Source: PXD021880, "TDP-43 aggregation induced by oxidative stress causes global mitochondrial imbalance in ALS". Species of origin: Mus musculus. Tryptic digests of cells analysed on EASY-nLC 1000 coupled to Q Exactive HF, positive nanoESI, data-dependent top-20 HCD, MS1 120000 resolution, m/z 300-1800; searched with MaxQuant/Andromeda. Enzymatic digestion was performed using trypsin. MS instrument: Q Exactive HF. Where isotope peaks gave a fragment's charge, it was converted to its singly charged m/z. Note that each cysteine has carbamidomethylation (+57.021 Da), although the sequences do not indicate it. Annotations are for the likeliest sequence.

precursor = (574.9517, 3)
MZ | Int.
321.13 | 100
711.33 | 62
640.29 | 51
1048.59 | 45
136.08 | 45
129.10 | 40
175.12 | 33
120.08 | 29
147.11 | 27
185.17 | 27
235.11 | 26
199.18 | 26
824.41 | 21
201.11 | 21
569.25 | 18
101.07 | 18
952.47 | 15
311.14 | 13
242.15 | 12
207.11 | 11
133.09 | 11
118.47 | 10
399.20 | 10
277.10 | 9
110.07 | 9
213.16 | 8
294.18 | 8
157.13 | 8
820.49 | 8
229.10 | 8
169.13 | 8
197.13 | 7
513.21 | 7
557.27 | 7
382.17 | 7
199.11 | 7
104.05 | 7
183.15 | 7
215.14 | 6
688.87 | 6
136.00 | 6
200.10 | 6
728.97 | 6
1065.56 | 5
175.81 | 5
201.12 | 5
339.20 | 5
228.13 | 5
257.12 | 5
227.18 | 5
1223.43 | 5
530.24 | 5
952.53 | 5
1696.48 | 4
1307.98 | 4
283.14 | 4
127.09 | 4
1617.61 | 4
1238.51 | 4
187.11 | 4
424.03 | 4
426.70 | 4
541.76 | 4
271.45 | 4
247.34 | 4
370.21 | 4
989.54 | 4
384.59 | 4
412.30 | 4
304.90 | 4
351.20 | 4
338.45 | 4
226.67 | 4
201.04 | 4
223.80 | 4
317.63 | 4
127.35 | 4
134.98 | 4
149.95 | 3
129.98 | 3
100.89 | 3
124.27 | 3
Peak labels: 175.12 -> y1, 569.25 -> y4, 640.29 -> y5, 711.33 -> y6, 824.41 -> y7, 952.47 -> y8, 200.10 -> b2, 399.20 -> b4, 530.24 -> b5, 311.14 -> b3-NH3, 382.17 -> b4-NH3, 513.21 -> b5-NH3, 1065.56 -> b10-H2O, 101.07 -> a1, 370.21 -> int IQQ, 104.05 -> imm M, 136.08 -> imm Y
Top candidate: QAQAMIQQLAAYCAR (very strong)
Modifications: only the fixed ones | Molecular formula: C72H119N23O22S2 | Calculated monoisotopic mass: 1721.8341 Da | Precursor mass error: -0.5 ppm | Cleavages seen: 9 of 14 | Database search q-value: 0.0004 | Protein match: Probable ATP-dependent RNA helicase DDX56 (Ddx56, Q9D0R4) | Organism: Mus musculus | Observed mass: 1721.833 Da